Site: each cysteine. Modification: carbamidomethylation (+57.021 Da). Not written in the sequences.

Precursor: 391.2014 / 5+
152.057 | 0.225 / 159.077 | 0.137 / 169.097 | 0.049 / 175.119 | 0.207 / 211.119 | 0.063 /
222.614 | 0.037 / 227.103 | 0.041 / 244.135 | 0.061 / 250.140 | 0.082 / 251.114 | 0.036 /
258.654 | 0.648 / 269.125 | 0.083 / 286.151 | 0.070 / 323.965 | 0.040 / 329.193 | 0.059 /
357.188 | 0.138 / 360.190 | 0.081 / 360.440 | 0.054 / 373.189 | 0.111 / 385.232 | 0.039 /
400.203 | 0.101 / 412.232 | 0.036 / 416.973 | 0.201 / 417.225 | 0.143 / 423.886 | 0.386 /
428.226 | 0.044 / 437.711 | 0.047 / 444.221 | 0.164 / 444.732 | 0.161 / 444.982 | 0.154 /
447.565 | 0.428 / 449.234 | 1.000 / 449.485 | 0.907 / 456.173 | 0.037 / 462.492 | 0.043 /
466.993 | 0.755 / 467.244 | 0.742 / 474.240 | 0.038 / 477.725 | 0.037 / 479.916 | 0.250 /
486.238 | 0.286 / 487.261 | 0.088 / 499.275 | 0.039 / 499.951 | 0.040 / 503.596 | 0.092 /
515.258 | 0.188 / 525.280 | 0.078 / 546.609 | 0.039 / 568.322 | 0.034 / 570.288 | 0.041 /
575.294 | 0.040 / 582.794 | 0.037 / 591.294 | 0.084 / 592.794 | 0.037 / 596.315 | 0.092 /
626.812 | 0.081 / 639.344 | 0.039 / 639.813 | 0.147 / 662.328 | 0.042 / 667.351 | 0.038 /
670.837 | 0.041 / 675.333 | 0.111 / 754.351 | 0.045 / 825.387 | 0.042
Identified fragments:
* 159.077 = b2
* 175.119 = y1
* 222.614 = b4^2+
* 250.140 = y4-NH3^2+
* 258.654 = y4^2+
* 357.188 = internal AER
* 373.189 = y7^2+
* 385.232 = y3-NH3
* 400.203 = y11^3+
* 423.886 = y12^3+
* 428.226 = internal AERA
* 437.711 = y8^2+
* 444.221 = b4
* 447.565 = y13^3+
* 456.173 = internal PEGGD
* 477.725 = y9-NH3^2+
* 479.916 = y14^3+
* 486.238 = y9^2+
* 487.261 = a5
* 499.275 = y4-NH3
* 503.596 = y15^3+
* 515.258 = b5
* 591.294 = y11-NH3^2+
* 626.812 = y12-NH3^2+
* 662.328 = y13-NH3^2+
* 670.837 = y13^2+
Ranking:
1. SAERAPAAARPEGGDNARR (99%)
Modified residues: none | Elemental formula: C77H130N32O28 | Mass error: -1.3 ppm | Bond coverage: 11 of 18 | Source protein: Translation initiation factor IF-2 (infB, Q5LWL4) | Location: 164-182

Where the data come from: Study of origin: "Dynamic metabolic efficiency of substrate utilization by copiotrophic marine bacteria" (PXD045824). Species in the dataset: Alteromonas macleodii and Ruegeria pomeroyi DSS-3. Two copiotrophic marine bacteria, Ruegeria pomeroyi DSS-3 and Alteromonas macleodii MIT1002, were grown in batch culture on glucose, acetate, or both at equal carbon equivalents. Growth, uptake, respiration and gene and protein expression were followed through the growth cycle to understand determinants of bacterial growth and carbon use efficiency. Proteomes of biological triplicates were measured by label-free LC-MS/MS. Experimental condition: strain: DSS-3; material: cells; medium: glucose + acetate. Digestion enzyme: trypsin. Note that the instrument was Orbitrap Fusion.